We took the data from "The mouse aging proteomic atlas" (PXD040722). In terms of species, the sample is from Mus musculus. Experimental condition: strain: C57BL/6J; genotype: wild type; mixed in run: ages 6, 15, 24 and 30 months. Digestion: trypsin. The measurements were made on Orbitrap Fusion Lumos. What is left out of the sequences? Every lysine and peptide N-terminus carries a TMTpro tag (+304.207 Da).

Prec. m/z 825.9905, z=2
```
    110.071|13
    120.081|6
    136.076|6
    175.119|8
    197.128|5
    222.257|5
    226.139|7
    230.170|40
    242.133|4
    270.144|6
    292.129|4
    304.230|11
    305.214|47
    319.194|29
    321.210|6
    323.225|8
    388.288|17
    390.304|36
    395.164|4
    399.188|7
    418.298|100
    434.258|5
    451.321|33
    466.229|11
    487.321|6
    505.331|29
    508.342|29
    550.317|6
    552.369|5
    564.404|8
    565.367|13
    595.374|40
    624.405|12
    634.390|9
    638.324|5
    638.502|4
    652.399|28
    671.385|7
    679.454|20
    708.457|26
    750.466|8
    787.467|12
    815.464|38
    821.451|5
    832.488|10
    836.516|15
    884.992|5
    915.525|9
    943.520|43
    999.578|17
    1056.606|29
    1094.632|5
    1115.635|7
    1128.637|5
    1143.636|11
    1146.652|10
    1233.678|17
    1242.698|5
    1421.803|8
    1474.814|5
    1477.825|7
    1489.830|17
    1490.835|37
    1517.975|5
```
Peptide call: LSFYQLSGK
Confidence: very strong
Theoretical neutral mass: 1649.9638 Da | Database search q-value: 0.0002 | From protein: Intraflagellar transport protein 122 homolog (Ift122, Q6NWV3) | Location: 204-212 | Protein's organism: Mus musculus
Fragment ions: 120.081 is immonium F, 136.076 is immonium Y, 292.129 is int. YQ, 305.214 is tag ion, 390.304 is a(1), 418.298 is b(1), 451.321 is y(1), 487.321 is b(2)-18, 505.331 is b(2), 508.342 is y(2), 595.374 is y(3), 624.405 is a(3), 634.390 is b(3)-18, 652.399 is b(3), 708.457 is y(4), 787.467 is a(4), 815.464 is b(4), 836.516 is y(5), 915.525 is a(5), 943.520 is b(5), 999.578 is y(6), 1056.606 is b(6), 1115.635 is a(7), 1128.637 is y(7)-18, 1143.636 is b(7), 1146.652 is y(7), 1233.678 is y(8)